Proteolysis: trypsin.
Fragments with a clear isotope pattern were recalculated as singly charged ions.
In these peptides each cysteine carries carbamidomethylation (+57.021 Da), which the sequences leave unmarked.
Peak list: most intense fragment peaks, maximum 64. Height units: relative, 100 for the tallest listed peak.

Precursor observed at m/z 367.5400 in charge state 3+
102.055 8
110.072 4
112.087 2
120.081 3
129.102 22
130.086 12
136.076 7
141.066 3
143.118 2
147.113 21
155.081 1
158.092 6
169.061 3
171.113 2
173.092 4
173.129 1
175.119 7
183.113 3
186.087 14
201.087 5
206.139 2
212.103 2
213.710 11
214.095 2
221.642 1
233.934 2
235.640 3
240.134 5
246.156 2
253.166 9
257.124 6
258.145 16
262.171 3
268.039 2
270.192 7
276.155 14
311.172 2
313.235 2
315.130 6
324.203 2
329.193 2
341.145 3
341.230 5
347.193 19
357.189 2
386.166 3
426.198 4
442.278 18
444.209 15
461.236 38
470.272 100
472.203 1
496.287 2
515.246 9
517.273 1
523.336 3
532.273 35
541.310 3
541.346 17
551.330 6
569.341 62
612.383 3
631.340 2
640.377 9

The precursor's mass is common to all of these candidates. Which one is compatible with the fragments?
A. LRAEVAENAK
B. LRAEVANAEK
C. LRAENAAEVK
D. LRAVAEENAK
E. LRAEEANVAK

B (LRAEVANAEK).

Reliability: 99%
Annotated peaks: 147.113 y1; 276.155 y2; 347.193 y3; 461.236 y4; 532.273 y5; 631.340 y6; 270.192 b2; 341.230 b3; 470.272 b4; 235.640 b4++; 569.341 b5; 640.377 b6; 129.102 y1-H2O; 130.086 y1-NH3; 258.145 y2-H2O; 444.209 y4-NH3; 515.246 y5-NH3; 253.166 b2-NH3; 324.203 b3-NH3; 551.330 b5-H2O; 313.235 a3; 442.278 a4; 541.346 a5; 612.383 a6; 143.118 internal-VA-CO; 158.092 internal-AN-CO; 171.113 internal-VA; 173.092 internal-AE-CO; 186.087 internal-AN; 201.087 internal-AE; 257.124 internal-ANA; 315.130 internal-NAE; 357.189 internal-RAE; 386.166 internal-ANAE; 102.055 immonium E; 112.087 immonium R-NH3